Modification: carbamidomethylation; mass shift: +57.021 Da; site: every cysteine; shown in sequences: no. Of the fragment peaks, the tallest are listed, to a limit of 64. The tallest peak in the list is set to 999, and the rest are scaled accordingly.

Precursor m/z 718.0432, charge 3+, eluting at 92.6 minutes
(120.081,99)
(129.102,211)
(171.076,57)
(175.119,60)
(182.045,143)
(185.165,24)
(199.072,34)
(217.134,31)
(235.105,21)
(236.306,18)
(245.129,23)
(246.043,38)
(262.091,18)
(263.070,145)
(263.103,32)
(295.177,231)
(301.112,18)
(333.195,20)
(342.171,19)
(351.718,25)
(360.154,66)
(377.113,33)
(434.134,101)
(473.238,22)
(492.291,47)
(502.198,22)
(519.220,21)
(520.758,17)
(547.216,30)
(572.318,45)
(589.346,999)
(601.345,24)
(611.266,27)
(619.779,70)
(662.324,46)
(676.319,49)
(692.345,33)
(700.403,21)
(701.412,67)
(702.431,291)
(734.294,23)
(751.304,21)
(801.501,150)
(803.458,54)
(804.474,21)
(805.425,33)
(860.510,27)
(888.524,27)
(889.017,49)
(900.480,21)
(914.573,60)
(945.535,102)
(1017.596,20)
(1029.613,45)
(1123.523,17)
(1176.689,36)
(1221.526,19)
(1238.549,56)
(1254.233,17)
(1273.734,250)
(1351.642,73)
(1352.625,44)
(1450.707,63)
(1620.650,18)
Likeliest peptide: DM(ox)NGLGFKPFDLVIPFAVR [99%]
Modified residues: oxidation on M2
Monoisotopic mass: 2151.1187 Da
Organism: Homo sapiens
Order taken from the database: D1-M2, G6-F7, F16-V18
Peak identities:
(120.081,99) Imm-F
(129.102,211) ?
(171.076,57) ?
(175.119,60) y1
(182.045,143) ?
(185.165,24) ?
(199.072,34) b2-CH4SO
(217.134,31) internal PF-CO
(235.105,21) ?
(236.306,18) ?
(245.129,23) internal PF
(246.043,38) ?
(262.091,18) ?
(263.070,145) b2
(263.103,32) internal FD
(295.177,231) y5^2
(301.112,18) ?
(333.195,20) internal GFK
(342.171,19) ?
(351.718,25) y6^2
(360.154,66) internal PFD
(377.113,33) b3
(434.134,101) b4
(473.238,22) internal PFDL
(492.291,47) y4
(502.198,22) ?
(519.220,21) a5
(520.758,17) ?
(547.216,30) b5
(572.318,45) y5-NH3
(589.346,999) y5
(601.345,24) ?
(611.266,27) b11-NH3^2
(619.779,70) b11^2
(662.324,46) ?
(676.319,49) b12^2
(692.345,33) ?
(700.403,21) ?
(701.412,67) y12^2
(702.431,291) y6
(734.294,23) b7-NH3
(751.304,21) b7
(801.501,150) y7
(803.458,54) y14^2
(804.474,21) ?
(805.425,33) ?
(860.510,27) ?
(888.524,27) y16^2
(889.017,49) ?
(900.480,21) ?
(914.573,60) y8
(945.535,102) y17^2
(1017.596,20) ?
(1029.613,45) y9
(1123.523,17) b10
(1176.689,36) y10
(1221.526,19) b11-NH3
(1238.549,56) b11
(1254.233,17) ?
(1273.734,250) y11
(1351.642,73) b12
(1352.625,44) ?
(1450.707,63) b13
(1620.650,18) ?

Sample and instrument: The sample material stems from Homo sapiens. Fragmentation technique: HCD.